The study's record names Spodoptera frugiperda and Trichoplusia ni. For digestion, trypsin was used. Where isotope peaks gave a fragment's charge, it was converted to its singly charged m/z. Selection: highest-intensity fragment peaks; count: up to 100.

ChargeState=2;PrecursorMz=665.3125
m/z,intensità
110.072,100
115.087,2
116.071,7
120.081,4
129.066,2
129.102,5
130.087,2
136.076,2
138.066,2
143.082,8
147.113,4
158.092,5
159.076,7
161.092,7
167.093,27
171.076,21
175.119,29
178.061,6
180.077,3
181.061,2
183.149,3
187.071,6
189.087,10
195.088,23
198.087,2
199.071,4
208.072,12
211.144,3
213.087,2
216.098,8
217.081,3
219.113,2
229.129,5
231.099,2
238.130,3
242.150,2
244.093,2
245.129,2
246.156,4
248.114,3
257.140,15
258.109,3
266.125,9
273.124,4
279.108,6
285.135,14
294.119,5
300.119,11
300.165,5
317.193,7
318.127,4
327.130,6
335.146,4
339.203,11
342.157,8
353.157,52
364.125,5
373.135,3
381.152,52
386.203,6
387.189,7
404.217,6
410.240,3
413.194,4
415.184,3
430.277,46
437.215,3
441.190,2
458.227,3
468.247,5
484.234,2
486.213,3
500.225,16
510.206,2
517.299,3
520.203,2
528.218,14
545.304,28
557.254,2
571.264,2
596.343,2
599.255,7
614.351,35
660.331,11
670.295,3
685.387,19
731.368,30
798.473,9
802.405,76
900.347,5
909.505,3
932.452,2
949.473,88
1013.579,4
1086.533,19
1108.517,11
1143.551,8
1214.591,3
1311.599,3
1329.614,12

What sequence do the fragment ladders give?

Precursor m/z 665.3125, charge 2+, neutral mass 1328.610 Da.

The y-ion series, read from the C-terminus, with a start of 19.018 (water plus a proton):
y1 175.119: +156.101 = R
y2 246.156: +71.037 = A
y3 317.193: +71.037 = A
y4 430.277: +113.084 = L/I
y5 545.304: +115.027 = D
y6 660.331: +115.027 = D
y7 731.368: +71.037 = A
y8 802.405: +71.037 = A
y9 949.473: +147.068 = F
y10 1086.533: +137.060 = H
y11 1143.551: +57.018 = G
y12 1214.591: +71.040 = A
Subtracting the last y ion from MH+: 115.03 = D

b series, read from the N-terminus, starting from a proton (1.007):
b? 187.071: +186.064 = a gap, perhaps W, or A + D, or E + G
b? 244.093: +57.022 = G
b? 381.152: +137.059 = H
b? 528.218: +147.066 = F
b? 599.255: +71.037 = A
b? 670.295: +71.040 = A
b? 900.347: +230.052 = tentatively D + D

Sequence matched: DAGHFAADDIAAR (theoretical mass 1328.611 Da). The masses do not tell L from I, so that choice is not read from the ladders.

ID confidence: 0.99
Explained peaks: immonium H = 110.072; int(AA-CO) = 115.087; immonium F = 120.081; int(AG) = 129.066; int(AA) = 143.082; y(1)-NH3 = 158.092; a(2) = 159.076; int(GH-CO) = 167.093; y(1) = 175.119; b(2) = 187.071; int(GH) = 195.088; a(3) = 216.098; int(FA) = 219.113; y(2)-NH3 = 229.129; b(3) = 244.093; y(2) = 246.156; int(HF-CO) = 257.140; int(AAD) = 258.109; int(AGH) = 266.125; int(HF) = 285.135; y(3)-NH3 = 300.165; y(3) = 317.193; int(GHF) = 342.157; a(4) = 353.157; int(AADD) = 373.135; b(4) = 381.152; int(AGHF) = 413.194; int(ADDI) = 415.184; y(4) = 430.277; a(5) = 500.225; b(5)-H2O = 510.206; b(5) = 528.218; y(5) = 545.304; a(6) = 571.264; b(6) = 599.255; y(6) = 660.331; b(7) = 670.295; y(7) = 731.368; y(8) = 802.405; b(9) = 900.347; y(9)-NH3 = 932.452; y(9) = 949.473; y(10) = 1086.533; y(11) = 1143.551; y(12) = 1214.591; prec = 1329.614